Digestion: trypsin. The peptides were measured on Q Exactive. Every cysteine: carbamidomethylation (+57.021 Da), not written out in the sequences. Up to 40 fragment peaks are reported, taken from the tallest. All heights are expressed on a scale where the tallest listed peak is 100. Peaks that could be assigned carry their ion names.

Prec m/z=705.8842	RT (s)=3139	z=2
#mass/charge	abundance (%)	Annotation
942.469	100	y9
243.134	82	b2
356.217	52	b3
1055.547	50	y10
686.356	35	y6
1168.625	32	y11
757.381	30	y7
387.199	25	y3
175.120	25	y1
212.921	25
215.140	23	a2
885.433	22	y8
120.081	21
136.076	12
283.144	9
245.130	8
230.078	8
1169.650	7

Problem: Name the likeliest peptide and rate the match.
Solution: IELLGQAGIEPDR
How sure: 99%

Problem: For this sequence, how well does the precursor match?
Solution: The theoretical m/z is 705.8830, which gives an error of +1.7 ppm.

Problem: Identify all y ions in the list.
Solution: y1, y3, y6, y7, y8, y9, y10 and y11.

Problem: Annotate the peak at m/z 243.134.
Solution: Peak at m/z 243.134, assigned b2: the first 2 residues (IE), charge 1+.

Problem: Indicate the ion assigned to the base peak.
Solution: m/z 942.469 is labelled y9, which refers to the last 9 residues (GQAGIEPDR), charge 1+.